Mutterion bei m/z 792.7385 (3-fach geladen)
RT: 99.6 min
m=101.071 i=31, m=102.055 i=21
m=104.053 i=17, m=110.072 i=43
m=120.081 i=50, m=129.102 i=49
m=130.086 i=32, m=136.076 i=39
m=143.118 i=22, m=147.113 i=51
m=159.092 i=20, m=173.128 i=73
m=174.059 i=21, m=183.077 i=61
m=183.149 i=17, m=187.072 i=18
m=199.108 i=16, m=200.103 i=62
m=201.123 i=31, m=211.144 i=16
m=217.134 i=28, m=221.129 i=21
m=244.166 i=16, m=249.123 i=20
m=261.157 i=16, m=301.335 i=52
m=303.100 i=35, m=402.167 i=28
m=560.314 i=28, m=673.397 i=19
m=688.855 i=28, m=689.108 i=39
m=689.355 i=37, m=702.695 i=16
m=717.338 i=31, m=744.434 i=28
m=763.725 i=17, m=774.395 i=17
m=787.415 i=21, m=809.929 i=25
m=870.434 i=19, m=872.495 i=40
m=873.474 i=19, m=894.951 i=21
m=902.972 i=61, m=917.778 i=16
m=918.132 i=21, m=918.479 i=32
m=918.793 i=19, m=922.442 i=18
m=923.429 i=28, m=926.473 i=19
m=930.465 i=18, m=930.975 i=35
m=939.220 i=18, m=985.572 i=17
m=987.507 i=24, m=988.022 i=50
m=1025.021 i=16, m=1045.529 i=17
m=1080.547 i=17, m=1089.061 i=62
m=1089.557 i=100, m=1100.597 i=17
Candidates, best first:
* AQSDGIWGEHEVDYILFLRK - very likely, 90%
Modifications: none; Elemental formula: C109H162N28O32; Theoretical neutral mass: 2375.1910 Da; Mass error: +1.1 ppm; Intensity explained: 43%; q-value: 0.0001; Protein: Isopentenyl-diphosphate Delta-isomerase 1 (Idi1, P58044); Location: 138-157; Precursor neutral mass: 2375.194 Da; Residues whose order the peaks leave open: A1-Q2, G5-I6, G8-R19
What each peak is: 1089.557: y18++ iso1 | 1089.061: y18++ | 200.103: b2 | 902.972: y14++ | 183.077: b2-NH3 | 147.113: y1 | 988.022: y16++ | 120.081: imm(F) | 129.102: y1-H2O | 110.072: imm(H) | 136.076: imm(Y) | 130.086: y1-NH3 | 101.071: imm(Q) | 402.167: b4 | 809.929: y13++ | 102.055: imm(E) | 159.092: imm(W) | 1045.529: y17++ | 1080.547: y18-NH3++
Looks chimeric with: LPEELGRDQNTVETLQRMHTTFEHDIQALGTQVR, 5+, precursor 793.40. Ions: 211.144: b2 | 560.314: y5 | 673.397: y6 | 744.434: y7 | 872.495: y8 | 985.572: y9

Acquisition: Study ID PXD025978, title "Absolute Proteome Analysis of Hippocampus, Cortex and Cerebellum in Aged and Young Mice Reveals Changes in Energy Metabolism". In terms of species, the sample is from Mus musculus. Sample conditions: strain: C57BL/10J; extract: SDS lysate, MED FASP LysC and trypsin digest. Protease used: trypsin. Spectra from Q Exactive HF, fragmentation method HCD.